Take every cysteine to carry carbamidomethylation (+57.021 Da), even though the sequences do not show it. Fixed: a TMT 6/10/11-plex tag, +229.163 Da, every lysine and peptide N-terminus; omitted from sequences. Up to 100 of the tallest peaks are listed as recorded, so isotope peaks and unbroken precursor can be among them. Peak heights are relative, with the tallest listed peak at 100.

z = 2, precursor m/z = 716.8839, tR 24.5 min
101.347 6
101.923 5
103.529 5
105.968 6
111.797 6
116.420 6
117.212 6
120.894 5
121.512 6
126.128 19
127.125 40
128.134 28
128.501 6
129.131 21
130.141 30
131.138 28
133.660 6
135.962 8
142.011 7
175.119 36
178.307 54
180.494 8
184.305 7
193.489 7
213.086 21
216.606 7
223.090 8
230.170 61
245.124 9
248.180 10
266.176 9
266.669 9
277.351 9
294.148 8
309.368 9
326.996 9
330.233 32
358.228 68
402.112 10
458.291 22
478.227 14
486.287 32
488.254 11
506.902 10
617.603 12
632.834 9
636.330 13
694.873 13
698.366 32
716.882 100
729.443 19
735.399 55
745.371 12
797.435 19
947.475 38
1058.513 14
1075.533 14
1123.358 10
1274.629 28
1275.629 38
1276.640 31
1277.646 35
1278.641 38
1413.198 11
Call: QQPDVTTTASR 99%
Calculated mass: 1431.7521 Da
Explained intensity: 56%
Backbone bonds with an ion: 5 of 10
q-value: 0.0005
Marked peaks: {"716.882": "prec++", "358.228": "b1", "230.170": "intact tag", "735.399": "y7", "127.125": "reporter", "947.475": "y9", "175.119": "y1", "698.366": "b4", "486.287": "b2", "330.233": "a1", "130.141": "reporter", "128.134": "reporter", "131.138": "reporter", "458.291": "a2", "129.131": "reporter", "797.435": "b5", "126.128": "reporter", "1075.533": "y10", "1058.513": "y10-NH3", "636.330": "y6", "245.124": "y2-NH3"}

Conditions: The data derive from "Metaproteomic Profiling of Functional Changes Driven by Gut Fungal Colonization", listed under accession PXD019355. Material from Mus musculus was analysed. Gnotobiotic mice were colonized with a bacterial consortium, a fungal consortium, both, or kept germ-free to study how gut fungi change the host proteome. Jejunal tissue was analysed with TMT 6-plex labelling, with several samples mixed in each run. Recorded for this sample: material: jejunal tissue. Digestion enzyme: trypsin. Instrument: Orbitrap Fusion Lumos, HCD.